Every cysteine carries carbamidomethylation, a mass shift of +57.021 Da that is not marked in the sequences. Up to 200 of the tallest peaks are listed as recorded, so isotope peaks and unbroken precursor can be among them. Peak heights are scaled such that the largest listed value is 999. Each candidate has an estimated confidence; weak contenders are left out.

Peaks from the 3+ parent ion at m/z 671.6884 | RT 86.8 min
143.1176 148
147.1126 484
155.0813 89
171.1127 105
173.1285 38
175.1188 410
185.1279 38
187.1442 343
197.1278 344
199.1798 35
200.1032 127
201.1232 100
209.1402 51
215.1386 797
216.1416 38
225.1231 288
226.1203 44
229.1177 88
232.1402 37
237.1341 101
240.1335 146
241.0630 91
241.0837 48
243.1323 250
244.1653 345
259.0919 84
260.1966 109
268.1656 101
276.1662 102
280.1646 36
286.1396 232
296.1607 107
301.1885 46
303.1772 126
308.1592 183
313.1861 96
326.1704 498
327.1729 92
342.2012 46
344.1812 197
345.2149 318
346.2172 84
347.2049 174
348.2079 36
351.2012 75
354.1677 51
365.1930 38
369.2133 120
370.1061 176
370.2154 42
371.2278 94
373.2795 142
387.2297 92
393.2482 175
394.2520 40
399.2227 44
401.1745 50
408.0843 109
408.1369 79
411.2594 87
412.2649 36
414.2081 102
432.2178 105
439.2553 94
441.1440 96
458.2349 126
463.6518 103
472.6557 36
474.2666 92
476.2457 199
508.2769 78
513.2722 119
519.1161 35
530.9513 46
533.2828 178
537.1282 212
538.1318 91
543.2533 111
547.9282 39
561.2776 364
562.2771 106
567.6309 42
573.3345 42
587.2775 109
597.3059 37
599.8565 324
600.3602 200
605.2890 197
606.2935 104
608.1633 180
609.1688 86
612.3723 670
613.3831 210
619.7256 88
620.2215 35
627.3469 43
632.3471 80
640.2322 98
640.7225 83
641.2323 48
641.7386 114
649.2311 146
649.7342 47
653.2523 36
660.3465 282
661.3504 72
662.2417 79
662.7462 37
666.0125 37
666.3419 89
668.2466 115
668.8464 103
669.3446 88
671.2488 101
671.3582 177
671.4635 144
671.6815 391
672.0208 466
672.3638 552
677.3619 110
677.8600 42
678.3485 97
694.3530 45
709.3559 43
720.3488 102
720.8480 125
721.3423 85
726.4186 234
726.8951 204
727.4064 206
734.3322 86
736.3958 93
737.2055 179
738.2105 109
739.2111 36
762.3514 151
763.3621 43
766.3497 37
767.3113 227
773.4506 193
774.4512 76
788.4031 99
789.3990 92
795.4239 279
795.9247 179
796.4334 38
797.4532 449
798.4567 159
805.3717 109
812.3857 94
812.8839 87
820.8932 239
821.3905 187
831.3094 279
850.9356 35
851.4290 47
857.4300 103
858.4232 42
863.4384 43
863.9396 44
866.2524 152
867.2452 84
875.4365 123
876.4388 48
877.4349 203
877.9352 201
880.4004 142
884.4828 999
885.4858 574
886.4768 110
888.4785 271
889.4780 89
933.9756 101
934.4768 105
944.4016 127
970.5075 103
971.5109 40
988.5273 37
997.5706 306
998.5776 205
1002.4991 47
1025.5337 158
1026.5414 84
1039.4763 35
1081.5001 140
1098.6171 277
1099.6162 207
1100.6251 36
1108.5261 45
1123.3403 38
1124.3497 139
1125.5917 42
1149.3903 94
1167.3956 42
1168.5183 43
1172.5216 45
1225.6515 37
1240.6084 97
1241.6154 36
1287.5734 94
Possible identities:
1) (-17.03)-QLAQHVQSLHDERDLIK - 99%
Modifications: cyclisation to pyroglutamate on the N-terminus; Error: -0.3 ppm; Matched intensity: 27%; Bonds covered: 13 of 16; Precursor neutral mass: 2012.043 Da
Assignments: 147.1126 -> y1 | 187.1442 -> y3++ | 197.1278 -> a2 | 225.1231 -> b2 | 260.1966 -> y2 | 268.1656 -> a3 | 296.1607 -> b3 | 313.1861 -> LAQ internal | 342.2012 -> DLI internal | 365.1930 -> QHV internal | 373.2795 -> y3 | 387.2297 -> y6++ | 401.1745 -> DER internal | 513.2722 -> y8++ | 533.2828 -> a5 | 561.2776 -> b5 | 562.2771 -> b5 M+1 | 632.3471 -> a6 | 660.3465 -> b6 | 661.3504 -> b6 M+1 | 666.0125 -> precursor-NH3+++ | 668.8464 -> y11-NH3++ | 669.3446 -> y11-NH3++ M+1 | 677.3619 -> y11++ | 677.8600 -> y11++ M+1 | 726.8951 -> y12++ | 773.4506 -> y6 | 774.4512 -> y6 M+1 | 788.4031 -> b7 | 795.4239 -> y13++ | 795.9247 -> y13++ M+1 | 796.4334 -> y13++ M+2 | 812.3857 -> b14-NH3++ | 812.8839 -> b14-NH3++ M+1 | 820.8932 -> b14++ | 821.3905 -> b14++ M+1 | 850.9356 -> y14-NH3++ | 857.4300 -> b8-H2O | 875.4365 -> b8 | 876.4388 -> b8 M+1 | 877.4349 -> b15++ | 877.9352 -> b15++ M+1 | 888.4785 -> y7 | 889.4780 -> y7 M+1 | 933.9756 -> b16++ | 934.4768 -> b16++ M+1 | 970.5075 -> b9-H2O | 971.5109 -> b9-H2O M+1 | 988.5273 -> b9 | 1025.5337 -> y8 | 1026.5414 -> y8 M+1 | 1225.6515 -> y10 | 1240.6084 -> b11 | 1241.6154 -> b11 M+1

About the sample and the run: The sample originates from Mus musculus. Experimental condition: material: whole brain lysate immunoprecipitate; treatment: control IgG IP; extract: gel plug in-gel tryptic digest. enzyme=trypsin. Fragment spectra were generated by HCD and measured on Q Exactive Plus.